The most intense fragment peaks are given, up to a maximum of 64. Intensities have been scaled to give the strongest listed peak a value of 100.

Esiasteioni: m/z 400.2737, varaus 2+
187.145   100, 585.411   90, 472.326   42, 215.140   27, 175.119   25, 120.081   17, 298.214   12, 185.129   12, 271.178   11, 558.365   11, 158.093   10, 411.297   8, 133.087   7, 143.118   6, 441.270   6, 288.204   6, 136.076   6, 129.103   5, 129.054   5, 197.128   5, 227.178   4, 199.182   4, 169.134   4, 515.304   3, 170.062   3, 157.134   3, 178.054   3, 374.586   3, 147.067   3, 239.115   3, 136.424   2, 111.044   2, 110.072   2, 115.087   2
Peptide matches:
* TLLAILR | 40%
* LTIAILR | 20%
More than one sequence is compatible with the scan.
Observed mass: 798.533 Da
Peak identities, assuming the first: y1 (175.119) | y2 (288.204) | y4 (472.326) | y5 (585.411) | b2 (215.140) | y1-NH3 (158.093) | y2-NH3 (271.178) | b2-H2O (197.128) | a2 (187.145) | LA-CO internal (157.134) | LA internal (185.129) | LL-CO internal (199.182) | LL internal (227.178) | LLA internal (298.214) | LLAI internal (411.297)

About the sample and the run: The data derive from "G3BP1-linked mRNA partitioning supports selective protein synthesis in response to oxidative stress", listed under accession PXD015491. Sample: Homo sapiens. Digested with trypsin. The fragmentation method was HCD, and the measurements were made on Orbitrap Fusion Lumos.